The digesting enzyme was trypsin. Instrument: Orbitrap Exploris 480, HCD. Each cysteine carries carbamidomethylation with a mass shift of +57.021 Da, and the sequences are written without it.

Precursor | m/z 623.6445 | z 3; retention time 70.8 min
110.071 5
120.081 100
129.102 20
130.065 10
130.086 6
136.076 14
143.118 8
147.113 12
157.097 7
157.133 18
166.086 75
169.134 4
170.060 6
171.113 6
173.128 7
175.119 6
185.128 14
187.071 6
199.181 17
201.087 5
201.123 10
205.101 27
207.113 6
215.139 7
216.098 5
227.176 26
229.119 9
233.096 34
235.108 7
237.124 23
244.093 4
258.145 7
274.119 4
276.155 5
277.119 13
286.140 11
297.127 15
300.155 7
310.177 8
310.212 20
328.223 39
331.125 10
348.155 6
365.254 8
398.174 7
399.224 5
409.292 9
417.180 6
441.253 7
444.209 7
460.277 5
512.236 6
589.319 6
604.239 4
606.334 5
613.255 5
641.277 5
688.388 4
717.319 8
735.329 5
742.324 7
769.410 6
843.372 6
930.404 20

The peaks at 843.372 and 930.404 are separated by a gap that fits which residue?
The gap is 87.032, which matches serine (S), residue mass 87.032.

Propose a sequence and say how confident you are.
ALLDAVADAVSTTESDYK [confident]

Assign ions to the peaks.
{"129.102": "y1-18", "130.086": "y1-17", "136.076": "imm(Y)", "147.113": "y1", "157.133": "a2", "185.128": "b2", "310.177": "y2", "512.236": "y4", "641.277": "y5", "742.324": "y6", "769.410": "b8", "843.372": "y7", "930.404": "y8"}

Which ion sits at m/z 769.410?
Ion b8 is the peak at m/z 769.410: the first 8 residues (ALLDAVAD), charge 1+.

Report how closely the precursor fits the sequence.
Computed m/z 623.6423, giving +3.5 ppm error.

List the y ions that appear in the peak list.
y1, y2, y4, y5, y6, y7 and y8.

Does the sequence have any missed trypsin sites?
None.